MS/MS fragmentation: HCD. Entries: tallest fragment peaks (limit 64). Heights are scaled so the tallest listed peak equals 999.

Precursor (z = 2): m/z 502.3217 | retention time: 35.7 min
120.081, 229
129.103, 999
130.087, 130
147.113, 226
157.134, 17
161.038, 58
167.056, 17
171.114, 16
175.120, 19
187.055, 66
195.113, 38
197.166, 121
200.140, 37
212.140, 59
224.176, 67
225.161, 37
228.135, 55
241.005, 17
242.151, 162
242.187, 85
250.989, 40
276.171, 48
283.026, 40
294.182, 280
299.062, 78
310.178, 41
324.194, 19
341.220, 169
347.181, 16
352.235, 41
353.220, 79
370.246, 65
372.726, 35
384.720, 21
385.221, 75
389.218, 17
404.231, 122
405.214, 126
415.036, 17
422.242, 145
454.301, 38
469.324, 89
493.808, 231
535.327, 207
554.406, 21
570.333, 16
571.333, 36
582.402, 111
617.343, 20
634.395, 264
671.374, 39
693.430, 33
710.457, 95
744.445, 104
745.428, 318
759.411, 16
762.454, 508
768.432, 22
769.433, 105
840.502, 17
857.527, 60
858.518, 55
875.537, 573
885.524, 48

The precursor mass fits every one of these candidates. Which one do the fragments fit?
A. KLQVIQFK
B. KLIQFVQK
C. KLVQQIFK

The answer is KLQVIQFK, option A. b and y ions matched to peaks: 12 for A, 5 for B and 8 for C.

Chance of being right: 0.99
Ion assignments: y1-H2O at 129.103; y7 at 875.537; y6 at 762.454; y6-NH3 at 745.428; y2 at 294.182; y5 at 634.395; precursor-NH3++ at 493.808; immonium F at 120.081; y1 at 147.113; y4 at 535.327; LQV internal at 341.220; LQ internal at 242.151; y3 at 422.242; y1-NH3 at 130.087; y3-NH3 at 405.214; y3-H2O at 404.231; b5 at 582.402; b6 at 710.457; b2 at 242.187; b3-NH3 at 353.220; b2-H2O at 224.176; b3 at 370.246; b7 at 857.527; QV internal at 228.135; y7-NH3 at 858.518; y2-H2O at 276.171; b3-H2O at 352.235; LQVI internal at 454.301; QV-CO internal at 200.140; b2-NH3 at 225.161; b6-NH3 at 693.430; a5 at 554.406; b7-NH3 at 840.502; IQF internal at 389.218